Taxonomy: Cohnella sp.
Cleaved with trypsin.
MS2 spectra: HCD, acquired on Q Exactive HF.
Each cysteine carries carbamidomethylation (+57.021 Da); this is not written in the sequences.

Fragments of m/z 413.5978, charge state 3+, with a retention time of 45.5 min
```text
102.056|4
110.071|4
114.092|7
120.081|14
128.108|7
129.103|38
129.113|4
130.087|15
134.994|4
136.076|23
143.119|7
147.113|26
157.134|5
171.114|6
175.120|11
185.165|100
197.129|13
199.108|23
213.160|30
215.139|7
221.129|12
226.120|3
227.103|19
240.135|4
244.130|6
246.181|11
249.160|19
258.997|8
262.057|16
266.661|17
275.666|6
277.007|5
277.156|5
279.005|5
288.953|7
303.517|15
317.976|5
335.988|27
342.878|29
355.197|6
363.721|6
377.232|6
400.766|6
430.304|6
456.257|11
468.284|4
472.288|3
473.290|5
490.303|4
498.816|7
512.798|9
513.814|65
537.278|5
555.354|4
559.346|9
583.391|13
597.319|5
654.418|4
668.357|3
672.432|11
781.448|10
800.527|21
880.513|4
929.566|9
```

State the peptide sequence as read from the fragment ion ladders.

Precursor m/z 413.5978, charge 3+, neutral mass 1237.772 Da.

y series, reading in from the C-terminus, initial value water plus a proton (19.018):
y1 147.113: +128.095 = K
y2 246.181: +99.068 = V
y4 430.304: +184.123 = a gap, perhaps A + L/I
y5 559.346: +129.042 = E
y6 672.432: +113.086 = L/I
y7 800.527: +128.095 = K
y8 929.566: +129.039 = E
Gap between the last y ion and the whole peptide (MH+): 309.21 = residues not identified by this step

The b ions, taken from the N-terminus, build up from a proton (1.007):
b2 213.160: +212.153 = a gap, perhaps L/I + V
b? 880.513: +667.353 = residues not identified by this step
From the last b ion up to MH+ less water: 340.26 = residues not identified by this step

Given the precursor mass, the b ion at 213.160 and the y ion at 929.566 break bonds that are 97.06 apart: P
Given the precursor mass, the b ion at 880.513 and the y ion at 430.304 break bonds that are 71.03 apart: A
Given the precursor mass, the b ion at 880.513 and the y ion at 246.181 break bonds that are 113.09 apart: L/I

These steps get as far as <212.153>PEKLEALVK, leaving the gaps open. Mass does not tell L from I, so L stands for either.

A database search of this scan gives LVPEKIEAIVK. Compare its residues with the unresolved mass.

Gap 212.153 -> LV (212.152)
Calculated mass 1237.765 Da; observed 1237.772 Da.

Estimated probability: 0.99
Peak assignments: 102.056 [immonium E], 129.103 [y1-H2O], 130.087 [y1-NH3], 147.113 [y1], 185.165 [a2], 197.129 [int VP], 199.108 [int PE-CO], 213.160 [b2], 227.103 [int PE], 246.181 [y2], 275.666 [b5-NH3++], 342.878 [y9+++], 355.197 [int PEK], 400.766 [y7++], 430.304 [y4], 468.284 [int PEKI], 513.814 [y9++], 559.346 [y5], 654.418 [y6-H2O], 672.432 [y6], 800.527 [y7], 880.513 [b8], 929.566 [y8]